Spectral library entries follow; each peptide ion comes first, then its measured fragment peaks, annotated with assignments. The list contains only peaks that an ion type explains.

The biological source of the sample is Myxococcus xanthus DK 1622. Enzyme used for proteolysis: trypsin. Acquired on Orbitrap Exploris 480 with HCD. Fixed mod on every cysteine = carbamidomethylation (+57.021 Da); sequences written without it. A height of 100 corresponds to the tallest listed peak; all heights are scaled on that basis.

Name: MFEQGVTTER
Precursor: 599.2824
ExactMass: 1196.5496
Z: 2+
peak_mz: [251.122, 258.109, 277.118, 279.117, 304.162, 386.698, 408.160, 451.712, 506.257, 525.250, 533.758, 605.328, 662.348, 772.389, 773.384, 790.405, 901.440, 902.424, 919.449, 1066.517]
ab: [100, 6, 14, 37, 3, 5, 15, 3, 40, 3, 4, 12, 73, 4, 11, 59, 9, 7, 83, 21]
annotation: ["a2", "int EQ", "int FE", "b2", "y2", "y7-H2O++", "b3", "y8-NH3++", "y4", "y9-NH3++", "y9++", "y5", "y6", "y7-H2O", "y7-NH3", "y7", "y8-H2O", "y8-NH3", "y8", "y9"]
Certainty: 0.99

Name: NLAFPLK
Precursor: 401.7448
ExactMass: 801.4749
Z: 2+
peak_mz: [252.664, 260.197, 281.162, 282.143, 299.172, 316.166, 339.240, 344.720, 357.250, 392.737, 393.236, 429.252, 486.307, 504.318, 575.355, 688.440]
ab: [1, 10, 1, 2, 6, 9, 5, 1, 100, 2, 3, 3, 3, 33, 69, 10]
annotation: ["y4++", "y2", "b3-H2O", "b3-NH3", "b3", "int AFP", "y3-H2O", "y6++", "y3", "p-H2O++", "p-NH3++", "int LAFP", "y4-H2O", "y4", "y5", "y6"]
Certainty: 0.98

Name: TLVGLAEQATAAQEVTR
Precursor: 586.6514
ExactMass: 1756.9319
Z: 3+
peak_mz: [270.183, 276.167, 314.210, 329.148, 375.238, 484.318, 504.277, 555.357, 615.316, 632.336, 684.401, 703.374, 713.875, 774.412, 875.458, 883.504, 928.472, 946.494, 1074.550]
ab: [10, 19, 13, 15, 15, 10, 45, 13, 14, 56, 12, 100, 9, 81, 67, 14, 21, 43, 19]
annotation: ["int LVG", "y2", "b3", "int AEQ", "y3", "b5", "y4", "b6", "y5-NH3", "y5", "b7", "y6", "y14-H2O++", "y7", "y8", "b9", "y9-H2O", "y9", "y10"]
Certainty: 0.99

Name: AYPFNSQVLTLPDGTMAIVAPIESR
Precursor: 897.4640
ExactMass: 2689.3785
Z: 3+
peak_mz: [262.149, 270.108, 359.170, 371.154, 502.199, 573.230, 601.329, 672.367, 720.366, 728.872, 771.434, 785.411, 884.520, 907.427, 955.556, 1003.488, 1020.522, 1086.603, 1103.561, 1104.550, 1121.565, 1216.632, 1217.634, 1219.643, 1234.642, 1456.742, 1586.765]
ab: [13, 10, 8, 15, 7, 21, 79, 92, 7, 20, 100, 16, 51, 17, 51, 8, 9, 15, 11, 9, 13, 16, 17, 6, 28, 20, 5]
annotation: ["y2", "int PDG", "int PFN", "int PDGT", "int PDGTM", "int PDGTMA", "y5", "y6", "y14-NH3++", "y14++", "y7", "y15++", "y8", "b8", "y9", "b9-NH3", "b9", "y10", "b10-H2O", "b10-NH3", "b10", "b11-H2O", "b11-NH3", "y23-H2O++", "b11", "y14", "b15-H2O"]
Certainty: 0.99